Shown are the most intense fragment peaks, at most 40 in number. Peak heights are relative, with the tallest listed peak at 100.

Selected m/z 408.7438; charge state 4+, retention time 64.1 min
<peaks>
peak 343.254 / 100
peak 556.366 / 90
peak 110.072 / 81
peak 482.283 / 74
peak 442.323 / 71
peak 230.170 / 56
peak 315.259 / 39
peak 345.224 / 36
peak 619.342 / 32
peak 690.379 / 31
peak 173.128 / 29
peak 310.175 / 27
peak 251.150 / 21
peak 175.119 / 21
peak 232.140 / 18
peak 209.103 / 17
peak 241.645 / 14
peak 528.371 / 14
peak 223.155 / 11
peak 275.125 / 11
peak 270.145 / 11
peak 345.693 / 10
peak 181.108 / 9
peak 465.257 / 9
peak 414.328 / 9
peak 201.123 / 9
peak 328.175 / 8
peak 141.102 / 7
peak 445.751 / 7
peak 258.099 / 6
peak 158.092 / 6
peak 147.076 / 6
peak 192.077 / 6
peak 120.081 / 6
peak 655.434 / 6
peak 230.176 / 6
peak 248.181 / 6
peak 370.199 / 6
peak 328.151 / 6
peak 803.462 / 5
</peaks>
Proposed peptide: (tmt)-IVNVSSLAHHLGR
Estimated probability: 99%
PTMs: a TMT 6/10/11-plex tag on the N-terminus
Chemical formula: C69[13C]4H123N22[15N]O19
Theoretical neutral mass: 1630.9470 Da
Explained intensity: 92%
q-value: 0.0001
Precursor neutral mass: 1630.946 Da
Annotation: b1 = 343.254 | b3 = 556.366 | imm H = 110.072 | y4 = 482.283 | b2 = 442.323 | whole tag = 230.170 | a1 = 315.259 | y3 = 345.224 | y5 = 619.342 | y6 = 690.379 | SL-CO internal = 173.128 | y5++ = 310.175 | HL internal = 251.150 | y1 = 175.119 | y2 = 232.140 | AH internal = 209.103 | y4++ = 241.645 | a3 = 528.371 | HL-CO internal = 223.155 | HH internal = 275.125 | y6++ = 345.693 | AH-CO internal = 181.108 | y4-NH3 = 465.257 | a2 = 414.328 | SL internal = 201.123 | y8++ = 445.751 | y1-NH3 = 158.092 | b4 = 655.434 | y7 = 803.462

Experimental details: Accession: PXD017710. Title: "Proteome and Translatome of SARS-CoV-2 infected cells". The sample is from Homo sapiens. Sample details: run type: fraction series; material: cells; fraction: 8. Digest: trypsin. Spectra from Q Exactive HF, fragmentation method HCD.